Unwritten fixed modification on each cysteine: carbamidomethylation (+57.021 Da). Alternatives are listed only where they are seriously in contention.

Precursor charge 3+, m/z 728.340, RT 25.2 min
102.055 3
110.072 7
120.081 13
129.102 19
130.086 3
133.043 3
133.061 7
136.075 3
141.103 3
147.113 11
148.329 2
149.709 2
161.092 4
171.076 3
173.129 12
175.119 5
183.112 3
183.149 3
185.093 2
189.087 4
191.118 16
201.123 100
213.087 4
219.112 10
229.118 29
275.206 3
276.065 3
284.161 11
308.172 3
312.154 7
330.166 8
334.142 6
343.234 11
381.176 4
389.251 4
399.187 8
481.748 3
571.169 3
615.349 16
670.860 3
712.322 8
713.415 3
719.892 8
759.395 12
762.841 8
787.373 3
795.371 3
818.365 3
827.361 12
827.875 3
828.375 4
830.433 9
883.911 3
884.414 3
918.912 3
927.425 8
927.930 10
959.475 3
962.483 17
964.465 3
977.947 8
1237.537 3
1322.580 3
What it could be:
#1 DLTSLETTSEM[Oxidation]EAGSPENKK: very high
Mods: oxidation on M11
Chemical formula: C88H147N23O39S
Share of listed intensity explained: 64%
Source protein: Terminal uridylyltransferase 7 (TUT7, Q5VYS8)
Species: Homo sapiens
Observed mass: 2181.998 Da
Peak annotations: 102.055 -> immonium E, 129.102 -> y1-18, 130.086 -> y1-17, 147.113 -> y1, 161.092 -> TS-28 internal, 171.076 -> TS-18 internal, 185.093 -> SP internal, 189.087 -> TS internal, 201.123 -> a2, 229.118 -> b2, 275.206 -> y2, 308.172 -> y5^2+, 312.154 -> b3-18, 330.166 -> b3, 389.251 -> y3, 399.187 -> b4-18, 615.349 -> y5, 712.322 -> y13^2+, 759.395 -> y7, 762.841 -> y14^2+, 795.371 -> y15-64^2+, 818.365 -> y15-18^2+, 827.361 -> y15^2+, 830.433 -> y8, 883.911 -> y16^2+, 884.414 -> y16^2+ iso1, 918.912 -> y17-17^2+, 927.425 -> y17^2+, 927.930 -> y17^2+ iso1, 959.475 -> y9, 977.947 -> y18^2+, 1322.580 -> y12

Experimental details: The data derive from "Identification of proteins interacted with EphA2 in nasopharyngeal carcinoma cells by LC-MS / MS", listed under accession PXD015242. The analysed material came from Homo sapiens. NP-40 lysates of 5-8F cells; anti-EphA2 co-immunoprecipitation with Protein G-Sepharose; SDS-PAGE with Coomassie staining; gel bands excised and in-gel trypsin digested; nanoLC-MS/MS on Q Exactive; Mascot search against Swiss-Prot human. The sample: strain: 5-8F nasopharyngeal carcinoma cell line; material: cell lysate; health: nasopharyngeal carcinoma; extract: anti-EphA2 co-immunoprecipitate, SDS-PAGE in-gel tryptic digest. Digestion enzyme: trypsin. Instrument: Q Exactive; fragmentation: HCD.